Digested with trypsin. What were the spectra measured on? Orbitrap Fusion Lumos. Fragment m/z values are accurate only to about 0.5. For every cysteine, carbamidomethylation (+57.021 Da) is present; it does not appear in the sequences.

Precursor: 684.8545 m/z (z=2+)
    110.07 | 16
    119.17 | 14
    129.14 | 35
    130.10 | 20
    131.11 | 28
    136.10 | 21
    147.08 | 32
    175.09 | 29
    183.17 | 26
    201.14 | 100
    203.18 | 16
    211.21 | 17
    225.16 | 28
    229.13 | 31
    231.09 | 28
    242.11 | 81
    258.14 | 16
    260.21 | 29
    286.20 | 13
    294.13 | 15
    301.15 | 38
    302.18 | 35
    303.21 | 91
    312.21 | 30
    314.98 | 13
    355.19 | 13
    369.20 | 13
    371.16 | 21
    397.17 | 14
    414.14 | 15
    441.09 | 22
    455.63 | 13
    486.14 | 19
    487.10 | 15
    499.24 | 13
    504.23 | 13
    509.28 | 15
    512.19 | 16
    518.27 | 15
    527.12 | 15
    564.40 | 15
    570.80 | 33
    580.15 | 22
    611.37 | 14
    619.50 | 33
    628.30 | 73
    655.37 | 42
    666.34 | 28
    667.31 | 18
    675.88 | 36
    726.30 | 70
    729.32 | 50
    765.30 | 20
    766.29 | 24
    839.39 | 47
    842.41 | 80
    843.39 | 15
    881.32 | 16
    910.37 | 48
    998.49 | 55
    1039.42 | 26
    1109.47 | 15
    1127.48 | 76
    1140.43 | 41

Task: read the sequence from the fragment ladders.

Charge 2+ and m/z 684.8545 put the neutral mass of the precursor at 1367.694 Da.

y series, C-terminal residue first, counted from water plus a proton (19.018):
y1 147.08: +128.06 = K/Q
y2 260.21: +113.13 = L/I
y4 518.27: +258.06 = tentatively E + E
y5 655.37: +137.10 = H
y6 726.30: +70.93 = A
y7 839.39: +113.09 = L/I
y8 910.37: +70.98 = A
y9 1039.42: +129.05 = E
y10 1140.43: +101.01 = T
Between the last y ion and the whole peptide (MH+): 228.27 = a gap that may be D + L/I, or E + V, or M + P, or N + N (this step gives no order)

Take a proton (1.007) as the start and read the b series from the N-terminus:
b2 229.13: +228.12 = a gap that may be D + L/I, or E + V, or M + P, or N + N (this step gives no order)
b(n) 1109.47: +880.34 = a stretch that the mass alone does not identify
Gap between the last b ion and the whole peptide (MH+, less water): 241.22 = a gap that may be K/Q + L/I (this step gives no order)

These singly charged ions give only part of the sequence: {228.12}TEALAH{258.06}L(K/Q). L stands for leucine or isoleucine, which have the same mass.

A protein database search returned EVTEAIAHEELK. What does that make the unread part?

- EV: calculated 228.111, observed 228.12
- EE: calculated 258.085, observed 258.06
Its calculated mass is 1367.693 Da, and the precursor gives 1367.694.

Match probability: 99%
Identified fragments: 201.14: a2; 242.11: y2-H2O; 726.30: y6; 910.37: y8; 839.39: y7; 655.37: y5; 1140.43: y10; 675.88: p-H2O 2+; 129.14: y1-H2O; 570.80: y10 2+; 147.08: y1; 229.13: b2; 312.21: b3-H2O; 260.21: y2; 1039.42: y9; 441.09: b4-H2O; 371.16: y3-H2O; 211.21: b2-H2O; 110.07: Imm-H; 512.19: b5-H2O; 518.27: y4; 1109.47: b10; 455.63: y8 2+